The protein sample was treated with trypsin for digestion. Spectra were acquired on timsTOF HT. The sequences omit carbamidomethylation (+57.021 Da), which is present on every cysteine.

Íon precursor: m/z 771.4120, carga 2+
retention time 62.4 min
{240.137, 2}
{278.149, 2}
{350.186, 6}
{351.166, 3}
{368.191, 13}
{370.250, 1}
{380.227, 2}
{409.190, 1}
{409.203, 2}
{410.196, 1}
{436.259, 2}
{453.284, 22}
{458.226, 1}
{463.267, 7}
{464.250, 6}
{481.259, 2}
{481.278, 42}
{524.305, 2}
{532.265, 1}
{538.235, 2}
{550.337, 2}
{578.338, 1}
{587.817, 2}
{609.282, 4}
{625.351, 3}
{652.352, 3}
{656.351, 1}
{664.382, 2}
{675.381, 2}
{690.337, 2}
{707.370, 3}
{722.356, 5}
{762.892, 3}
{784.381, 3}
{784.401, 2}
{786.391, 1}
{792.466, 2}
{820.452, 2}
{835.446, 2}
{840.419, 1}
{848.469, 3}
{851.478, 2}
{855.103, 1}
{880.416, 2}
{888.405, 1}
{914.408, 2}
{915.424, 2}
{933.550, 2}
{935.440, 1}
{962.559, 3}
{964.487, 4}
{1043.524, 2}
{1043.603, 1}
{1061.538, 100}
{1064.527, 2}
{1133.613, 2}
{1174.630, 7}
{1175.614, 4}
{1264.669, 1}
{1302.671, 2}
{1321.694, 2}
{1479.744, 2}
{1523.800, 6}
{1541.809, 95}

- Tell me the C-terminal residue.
  Lysine, written K.

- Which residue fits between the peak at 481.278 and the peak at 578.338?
  Delta = 97.060; match: proline (P) (residue mass 97.053).

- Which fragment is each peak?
  y2+ +MK 278.15
y3+ +M 409.19
y4+ +E 538.24
y5+ +A 609.28
y6+ +L 722.36
y7+ +I 835.45
y8+ +E 964.49
y9+ +P 1061.54
y10+ +I 1174.63
y10++ 587.82
y11+ +Q 1302.67
b2+ +[Gln->pyro-Glu]-QK 240.14
b3+ +Q 368.19
b4+ +I 481.28
b5+ +P 578.34
b6+ +E 707.37
b7+ +I 820.45
b8+ +L 933.55
b10+ +AE 1133.61
b11+ +M 1264.67
y9-H2O+ 1043.52
b3-H2O+ 350.19
b3-NH3+ 351.17
b4-H2O+ 463.27
b4-NH3+ 464.25
b6-NH3+ 690.34
a4+ 453.28
a5+ 550.34
a7+ 792.47
parent-NH3++ 762.89
parent+ 1541.81
internal-PEILA 524.31

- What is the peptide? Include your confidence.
  [Gln->pyro-Glu]-QKQIPEILAEMMK [very high, 99%]

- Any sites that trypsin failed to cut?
  1, C-terminal to K2.

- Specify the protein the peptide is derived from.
  DUF4136 domain-containing protein (D1632_07305, A0A3M7L9H9), residues 155 to 167 (not unique: other genes encoding it, 1).